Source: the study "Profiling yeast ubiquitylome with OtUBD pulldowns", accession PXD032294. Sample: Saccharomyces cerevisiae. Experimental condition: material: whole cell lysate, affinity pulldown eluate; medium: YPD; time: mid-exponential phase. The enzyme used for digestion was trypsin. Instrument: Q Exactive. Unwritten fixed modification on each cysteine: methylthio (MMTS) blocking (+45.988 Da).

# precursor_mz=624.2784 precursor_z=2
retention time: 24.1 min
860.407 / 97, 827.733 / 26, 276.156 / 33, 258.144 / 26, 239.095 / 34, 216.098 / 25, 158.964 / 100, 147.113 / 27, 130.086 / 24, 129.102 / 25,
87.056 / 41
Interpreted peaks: y1 +K (147.113); y2 +E (276.156); y8 (860.407); y1-H2O (129.102); y1-NH3 (130.086); y2-H2O (258.144); internal-NT (216.098); imm(N) (87.056)
Best candidate: GDNTGDQNAVEK (0.90)
Mods: none
Formula: C48H78N16O23
Error: -0.3 ppm
Backbone bonds with an ion: 3 of 11
Source protein: tRNA(Thr) (cytosine(32)-N(3))-methyltransferase (ABP140, Q08641)
Position in protein: 309-320
Organism: Saccharomyces cerevisiae
Precursor neutral mass: 1246.542 Da
Residues whose order the peaks leave open: G1-T4, G5-V10